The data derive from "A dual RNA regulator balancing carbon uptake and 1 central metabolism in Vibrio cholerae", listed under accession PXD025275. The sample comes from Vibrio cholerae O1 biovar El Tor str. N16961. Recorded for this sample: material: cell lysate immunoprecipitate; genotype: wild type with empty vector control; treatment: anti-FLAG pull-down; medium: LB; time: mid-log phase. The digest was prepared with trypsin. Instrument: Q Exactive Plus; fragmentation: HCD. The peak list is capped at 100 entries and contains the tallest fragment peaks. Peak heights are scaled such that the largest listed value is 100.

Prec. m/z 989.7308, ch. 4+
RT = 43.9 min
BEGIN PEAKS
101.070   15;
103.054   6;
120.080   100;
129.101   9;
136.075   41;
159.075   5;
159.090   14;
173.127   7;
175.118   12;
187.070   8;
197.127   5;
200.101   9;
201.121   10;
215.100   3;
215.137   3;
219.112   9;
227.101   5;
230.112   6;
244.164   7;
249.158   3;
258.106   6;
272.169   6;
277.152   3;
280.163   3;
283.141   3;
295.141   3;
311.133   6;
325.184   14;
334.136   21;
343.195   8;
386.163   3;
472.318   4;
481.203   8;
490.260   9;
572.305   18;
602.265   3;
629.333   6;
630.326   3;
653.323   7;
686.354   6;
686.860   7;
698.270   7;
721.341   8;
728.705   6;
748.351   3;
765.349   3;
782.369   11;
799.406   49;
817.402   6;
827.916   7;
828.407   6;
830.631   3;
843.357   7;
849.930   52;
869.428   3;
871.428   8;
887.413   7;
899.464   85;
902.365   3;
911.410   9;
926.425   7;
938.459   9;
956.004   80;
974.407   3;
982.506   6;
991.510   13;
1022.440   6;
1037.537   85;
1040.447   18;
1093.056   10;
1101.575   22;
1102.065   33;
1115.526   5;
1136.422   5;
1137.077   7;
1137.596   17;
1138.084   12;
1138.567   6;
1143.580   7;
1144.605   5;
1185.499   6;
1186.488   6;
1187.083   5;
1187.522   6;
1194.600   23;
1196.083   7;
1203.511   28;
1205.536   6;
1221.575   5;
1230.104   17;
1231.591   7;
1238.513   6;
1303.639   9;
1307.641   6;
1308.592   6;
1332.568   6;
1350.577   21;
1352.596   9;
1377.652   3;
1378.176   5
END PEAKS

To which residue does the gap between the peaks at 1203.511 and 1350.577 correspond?
The observed gap, 147.066, agrees with the residue mass of phenylalanine (F), 147.068.

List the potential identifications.
ITQFYEEEYFFADAQYLVTPELDEREQEVVVR (prob. 99%)

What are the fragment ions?
immonium F 120.08, y17^2+ 1037.54, y15^2+ 899.46, y16^2+ 956.00, y14^2+ 849.93, y13^2+ 799.41, immonium Y 136.08, b9 1203.51, y20^2+ 1194.60, b10 1350.58, FAD internal 334.14, y9^2+ 572.31, b8 1040.45, y21^2+ 1230.10, immonium Q 101.07, b3-18 325.18, y1 175.12, b6 782.37, y18-17^2+ 1093.06, VT internal 201.12, b7 911.41, AQ internal 200.10, y22^2+ 1303.64, b4 490.26, FA internal 219.11, b3 343.20, FFAD internal 481.20, AD internal 187.07, y19^2+ 1137.08, VT-28 internal 173.13, b5 653.32, y11^2+ 13C 686.86, b8-18 1022.44, EQ internal 258.11, TQ internal 230.11, b10-18 1332.57, y11^2+ 686.35, b9-18 1185.50, b9-17 1186.49, b2-18 197.13, AD-28 internal 159.08, PE internal 227.10, y4 472.32, FF internal 295.14, YL-28 internal 249.16, YL internal 277.15, b2 215.14, y22^3+ 869.43, ADAQ internal 386.16

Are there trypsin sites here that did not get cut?
The missed-cleavage count is 1, with no cut after R25.

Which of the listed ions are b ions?
b2, b3, b4, b5, b6, b7, b8, b9 and b10.

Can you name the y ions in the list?
y1, y4, y9, y11, y13, y14, y15, y16, y17, y19, y20, y21 and y22.